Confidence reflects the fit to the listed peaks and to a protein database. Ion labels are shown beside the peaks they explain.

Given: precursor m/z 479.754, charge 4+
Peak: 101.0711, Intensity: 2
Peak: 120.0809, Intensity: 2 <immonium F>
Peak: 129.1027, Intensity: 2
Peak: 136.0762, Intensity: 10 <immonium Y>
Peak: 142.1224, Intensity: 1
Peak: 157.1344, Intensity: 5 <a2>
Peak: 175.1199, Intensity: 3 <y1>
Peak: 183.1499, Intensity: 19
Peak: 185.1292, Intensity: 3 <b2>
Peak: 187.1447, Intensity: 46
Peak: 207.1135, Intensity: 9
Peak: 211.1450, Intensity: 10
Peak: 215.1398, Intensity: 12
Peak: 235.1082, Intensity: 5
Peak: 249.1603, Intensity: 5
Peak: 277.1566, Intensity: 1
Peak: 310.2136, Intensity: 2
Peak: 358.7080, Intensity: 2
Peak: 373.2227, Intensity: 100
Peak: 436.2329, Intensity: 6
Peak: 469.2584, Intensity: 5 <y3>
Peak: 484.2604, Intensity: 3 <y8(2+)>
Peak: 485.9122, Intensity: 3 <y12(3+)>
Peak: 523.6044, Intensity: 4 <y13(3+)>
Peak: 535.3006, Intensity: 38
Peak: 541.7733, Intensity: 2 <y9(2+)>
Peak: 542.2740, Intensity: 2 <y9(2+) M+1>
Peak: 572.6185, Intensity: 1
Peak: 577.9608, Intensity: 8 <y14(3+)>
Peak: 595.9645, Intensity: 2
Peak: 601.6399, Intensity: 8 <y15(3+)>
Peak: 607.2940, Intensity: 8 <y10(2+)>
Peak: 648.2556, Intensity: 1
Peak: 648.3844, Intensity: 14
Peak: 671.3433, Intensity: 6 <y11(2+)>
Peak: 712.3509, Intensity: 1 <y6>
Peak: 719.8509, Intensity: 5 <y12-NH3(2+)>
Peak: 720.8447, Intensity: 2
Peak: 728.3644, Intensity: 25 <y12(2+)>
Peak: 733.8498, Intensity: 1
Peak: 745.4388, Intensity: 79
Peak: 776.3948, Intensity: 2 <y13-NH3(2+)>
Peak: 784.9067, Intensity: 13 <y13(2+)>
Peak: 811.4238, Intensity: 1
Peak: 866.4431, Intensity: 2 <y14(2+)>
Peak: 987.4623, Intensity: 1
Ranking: {"IAYINKMDRVGADFFR": 0.99}
Molecular formula: C87H134N24O23S | Calculated monoisotopic mass: 1914.9774 Da | Residues whose order the peaks leave open: R9-V10, G11-D13

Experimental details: Sample source (organism): Desulfofundulus sp. TPOSR. Experimental condition: strain: TPOSR (DSM 110707); genome: GCF_011393055.1; material: cells; treatment: lactate (20 mM) as electron donor; time: mid-exponential phase. Digestion protease: trypsin. The spectra come from Orbitrap Exploris 480, and fragmentation was by HCD.